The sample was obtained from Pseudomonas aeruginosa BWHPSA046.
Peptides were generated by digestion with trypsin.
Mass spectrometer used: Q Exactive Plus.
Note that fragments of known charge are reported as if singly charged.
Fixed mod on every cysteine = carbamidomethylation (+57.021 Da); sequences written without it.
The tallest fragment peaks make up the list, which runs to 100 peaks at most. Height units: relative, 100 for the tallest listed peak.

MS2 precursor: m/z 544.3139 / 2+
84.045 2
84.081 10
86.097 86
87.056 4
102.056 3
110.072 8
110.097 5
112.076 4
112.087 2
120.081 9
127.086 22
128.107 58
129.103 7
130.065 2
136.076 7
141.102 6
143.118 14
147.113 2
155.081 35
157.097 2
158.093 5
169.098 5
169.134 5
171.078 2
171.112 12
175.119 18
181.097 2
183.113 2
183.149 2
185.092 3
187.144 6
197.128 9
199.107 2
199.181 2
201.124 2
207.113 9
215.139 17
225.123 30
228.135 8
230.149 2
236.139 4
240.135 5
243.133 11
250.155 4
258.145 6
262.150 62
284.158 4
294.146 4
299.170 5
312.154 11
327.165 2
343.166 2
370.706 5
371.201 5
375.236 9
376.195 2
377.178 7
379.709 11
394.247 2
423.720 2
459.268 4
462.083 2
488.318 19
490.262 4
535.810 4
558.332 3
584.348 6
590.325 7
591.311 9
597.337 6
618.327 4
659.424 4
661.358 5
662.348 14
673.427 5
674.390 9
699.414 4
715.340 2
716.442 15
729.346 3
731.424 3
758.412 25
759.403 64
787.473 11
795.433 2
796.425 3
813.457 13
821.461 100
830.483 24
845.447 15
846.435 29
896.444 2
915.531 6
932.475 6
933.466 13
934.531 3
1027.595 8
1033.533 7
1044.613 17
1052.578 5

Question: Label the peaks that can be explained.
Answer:
175.119 y1
262.150 y2
375.236 y3
488.318 y4
659.424 y5
716.442 y6
830.483 y7
258.145 b3
158.093 y1-NH3
699.414 y6-NH3
813.457 y7-NH3
240.135 b3-H2O
230.149 a3
86.097 imm(L/I)
87.056 imm(N)
112.087 imm(R-NH3)

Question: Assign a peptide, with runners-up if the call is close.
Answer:
- SGLNGK[Carbamyl]LLSR, 90%

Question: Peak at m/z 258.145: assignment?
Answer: The ion b3 accounts for m/z 258.145: the first 3 residues (SGL), charge 1+.

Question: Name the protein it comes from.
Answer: Arginine N-succinyltransferase subunit beta (aruG, P80358), residues 131 to 140.

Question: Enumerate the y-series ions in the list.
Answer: y1, y2, y3, y4, y5, y6 and y7.

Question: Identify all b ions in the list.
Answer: b3.